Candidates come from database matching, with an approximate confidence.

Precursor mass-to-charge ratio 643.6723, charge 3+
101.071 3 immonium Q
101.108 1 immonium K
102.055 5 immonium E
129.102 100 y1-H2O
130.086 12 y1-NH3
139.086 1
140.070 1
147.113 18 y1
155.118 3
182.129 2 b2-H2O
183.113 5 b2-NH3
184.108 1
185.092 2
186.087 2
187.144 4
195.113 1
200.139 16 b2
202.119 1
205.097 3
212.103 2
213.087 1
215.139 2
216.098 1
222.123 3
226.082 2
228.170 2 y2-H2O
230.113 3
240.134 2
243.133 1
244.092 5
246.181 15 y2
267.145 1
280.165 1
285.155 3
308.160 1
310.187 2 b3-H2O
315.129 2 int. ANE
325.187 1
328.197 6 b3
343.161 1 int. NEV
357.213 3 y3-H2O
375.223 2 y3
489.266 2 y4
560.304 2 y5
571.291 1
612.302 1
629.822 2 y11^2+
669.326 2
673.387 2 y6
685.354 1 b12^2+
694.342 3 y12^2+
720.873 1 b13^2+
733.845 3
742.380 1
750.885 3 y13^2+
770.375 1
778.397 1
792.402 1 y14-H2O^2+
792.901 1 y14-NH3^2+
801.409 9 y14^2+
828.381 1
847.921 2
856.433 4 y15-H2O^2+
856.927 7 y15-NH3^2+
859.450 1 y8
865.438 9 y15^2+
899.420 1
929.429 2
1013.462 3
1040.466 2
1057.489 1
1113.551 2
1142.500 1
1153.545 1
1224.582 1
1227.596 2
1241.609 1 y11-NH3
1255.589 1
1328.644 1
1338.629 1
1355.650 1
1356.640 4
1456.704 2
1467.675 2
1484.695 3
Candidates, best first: {"AKQTLENERGELANEVK": "99%"}
Mods: none | Elemental formula: C80H137N25O30 | Error: -0.6 ppm | Intensity explained: 72% | Backbone bonds with an ion: 12 of 16 | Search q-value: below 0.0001 | Source protein: Myosin-9 (Myh9, Q8VDD5) | Observed mass: 1927.995 Da

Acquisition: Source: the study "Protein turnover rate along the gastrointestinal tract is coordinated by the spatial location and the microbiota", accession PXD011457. The origin of the sample is Mus musculus. The sample: fraction: SAX fraction pH 11. Protein digestion was performed with trypsin. The experiment used HCD for fragmentation.